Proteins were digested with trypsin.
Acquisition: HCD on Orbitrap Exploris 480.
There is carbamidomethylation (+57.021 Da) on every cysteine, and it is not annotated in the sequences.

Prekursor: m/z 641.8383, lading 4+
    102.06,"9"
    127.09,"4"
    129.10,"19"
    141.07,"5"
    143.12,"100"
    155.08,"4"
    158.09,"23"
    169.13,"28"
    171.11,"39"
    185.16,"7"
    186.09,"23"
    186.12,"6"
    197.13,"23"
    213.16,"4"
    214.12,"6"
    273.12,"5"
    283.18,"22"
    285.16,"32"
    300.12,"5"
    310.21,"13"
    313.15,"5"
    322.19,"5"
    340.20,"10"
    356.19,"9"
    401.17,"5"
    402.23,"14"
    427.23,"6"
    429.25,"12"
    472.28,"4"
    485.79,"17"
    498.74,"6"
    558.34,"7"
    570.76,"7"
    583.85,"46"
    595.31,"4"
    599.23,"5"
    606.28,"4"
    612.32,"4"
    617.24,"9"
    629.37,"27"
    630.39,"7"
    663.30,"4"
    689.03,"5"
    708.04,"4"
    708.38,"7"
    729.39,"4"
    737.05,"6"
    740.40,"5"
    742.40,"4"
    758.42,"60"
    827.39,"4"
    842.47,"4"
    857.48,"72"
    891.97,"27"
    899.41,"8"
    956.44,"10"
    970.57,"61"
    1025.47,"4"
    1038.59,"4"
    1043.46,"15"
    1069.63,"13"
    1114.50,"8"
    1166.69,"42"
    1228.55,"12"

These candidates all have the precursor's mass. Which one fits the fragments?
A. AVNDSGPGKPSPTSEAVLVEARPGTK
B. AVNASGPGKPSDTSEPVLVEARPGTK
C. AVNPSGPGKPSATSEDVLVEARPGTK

The peptide is AVNASGPGKPSDTSEPVLVEARPGTK (B).

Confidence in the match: 99%
Ion assignments: {"E immonium": 102.06, "int GP-CO": 127.09, "y1-H2O": 129.10, "a2": 143.12, "int GP": 155.08, "int NA-CO": 158.09, "int PV-CO": 169.13, "b2": 171.11, "int VL-CO": 185.16, "int NA": 186.09, "int GK": 186.12, "int PV": 197.13, "int VL": 213.16, "int VN": 214.12, "int NAS": 273.12, "int PGK": 283.18, "b3": 285.16, "int PSD": 300.12, "int PVL": 310.21, "int ASGP": 313.15, "int GPGK": 340.20, "b4": 356.19, "int PSDT": 401.17, "y4": 402.23, "y8 2+": 429.25, "y9 2+": 485.79, "y5": 558.34, "y11 2+": 583.85, "int PSDTSE": 617.24, "y6": 629.37, "y20 3+": 689.03, "y21 3+": 708.04, "y21 3+ 13C": 708.38, "y22 3+": 737.05, "y14 2+": 742.40, "y7": 758.42, "y8": 857.48, "y17 2+": 891.97, "y9": 970.57, "y10": 1069.63, "y11": 1166.69}